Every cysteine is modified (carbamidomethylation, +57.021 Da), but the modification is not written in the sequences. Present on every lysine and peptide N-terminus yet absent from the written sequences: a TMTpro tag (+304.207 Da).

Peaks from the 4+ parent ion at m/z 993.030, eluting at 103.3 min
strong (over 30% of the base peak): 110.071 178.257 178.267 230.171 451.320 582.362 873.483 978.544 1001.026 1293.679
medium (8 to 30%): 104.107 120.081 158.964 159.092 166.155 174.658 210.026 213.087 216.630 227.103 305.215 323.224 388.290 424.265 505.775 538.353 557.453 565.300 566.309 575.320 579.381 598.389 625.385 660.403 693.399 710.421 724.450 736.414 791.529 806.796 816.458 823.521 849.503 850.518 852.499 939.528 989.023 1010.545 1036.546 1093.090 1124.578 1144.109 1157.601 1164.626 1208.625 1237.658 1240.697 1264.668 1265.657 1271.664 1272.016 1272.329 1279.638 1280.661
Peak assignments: {"110.07": "immonium H", "120.08": "immonium F", "159.09": "immonium W", "305.22": "cleaved tag", "451.32": "y1", "505.78": "y5 2+", "566.31": "b3", "582.36": "y2", "693.40": "y3-NH3", "710.42": "y3", "736.41": "b5", "849.50": "b6", "873.48": "y4", "978.54": "b7", "1001.03": "b13 2+", "1010.55": "y5", "1036.55": "b14 2+", "1093.09": "b15 2+", "1124.58": "y6", "1157.60": "b16 2+", "1164.63": "b8", "1237.66": "y7", "1264.67": "b18 2+", "1279.64": "b9", "1293.68": "y17-NH3 2+"}
Matches:
1. SSSGLLEWDSKSDALETLGFLNHYQMK	99%
Mods: only the fixed ones
Formula: C159[13C]21H281N37[15N]6O54S
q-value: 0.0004
From protein: Heterogeneous nuclear ribonucleoprotein L (Hnrnpl, Q8R081)
Location: 539-565
Species: Mus musculus
Neutral mass: 3968.091 Da

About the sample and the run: The sample material stems from Mus musculus. Sample details: material: heart. The peptides result from digestion with trypsin. Instrument and fragmentation method: Orbitrap Fusion Lumos, HCD.